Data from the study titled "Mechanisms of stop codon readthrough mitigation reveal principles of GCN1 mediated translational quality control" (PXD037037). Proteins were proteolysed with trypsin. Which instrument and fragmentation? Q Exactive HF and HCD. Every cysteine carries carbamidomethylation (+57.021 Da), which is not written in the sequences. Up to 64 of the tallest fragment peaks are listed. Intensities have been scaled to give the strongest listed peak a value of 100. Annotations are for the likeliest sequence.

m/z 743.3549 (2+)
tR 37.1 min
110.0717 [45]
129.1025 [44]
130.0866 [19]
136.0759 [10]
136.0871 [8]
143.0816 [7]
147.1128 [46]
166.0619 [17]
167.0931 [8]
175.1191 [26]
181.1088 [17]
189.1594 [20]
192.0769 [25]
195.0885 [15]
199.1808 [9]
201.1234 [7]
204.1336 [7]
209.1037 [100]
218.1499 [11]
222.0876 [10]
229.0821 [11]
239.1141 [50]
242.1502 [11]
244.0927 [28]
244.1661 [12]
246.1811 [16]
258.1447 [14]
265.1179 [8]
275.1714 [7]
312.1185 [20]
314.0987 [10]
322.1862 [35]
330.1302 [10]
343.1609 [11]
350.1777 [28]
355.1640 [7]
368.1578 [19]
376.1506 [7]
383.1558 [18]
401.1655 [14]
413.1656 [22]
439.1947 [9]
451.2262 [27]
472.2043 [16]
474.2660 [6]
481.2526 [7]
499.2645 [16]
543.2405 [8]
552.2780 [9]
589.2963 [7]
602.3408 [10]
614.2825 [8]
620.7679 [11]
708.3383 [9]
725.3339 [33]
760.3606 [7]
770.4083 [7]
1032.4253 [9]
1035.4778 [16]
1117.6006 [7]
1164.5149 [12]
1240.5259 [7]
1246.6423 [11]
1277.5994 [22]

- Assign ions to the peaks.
  147.1128 y1; 246.1811 y2; 760.3606 y6; 1035.4778 y9; 1164.5149 y10; 1277.5994 y11; 209.1037 b2; 322.1862 b3; 451.2262 b4; 1240.5259 b11; 620.7679 b11(2+); 129.1025 y1-18; 130.0866 y1-17; 708.3383 b7-18; 181.1088 a2; 330.1302 internal-DDV; 110.0717 Imm-H

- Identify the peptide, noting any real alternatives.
  AHLESSTHFDDVK
How sure: firm

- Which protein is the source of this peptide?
  4Fe-4S ferredoxin-type domain-containing protein (cid-1, Q09409, Caenorhabditis elegans), residues 289 to 301.

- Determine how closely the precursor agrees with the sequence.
  m/z (calc) = 743.3521; error = +3.8 ppm.

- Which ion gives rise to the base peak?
  m/z 209.1037 is due to b2, that is, the first 2 residues (AH), charge 1+.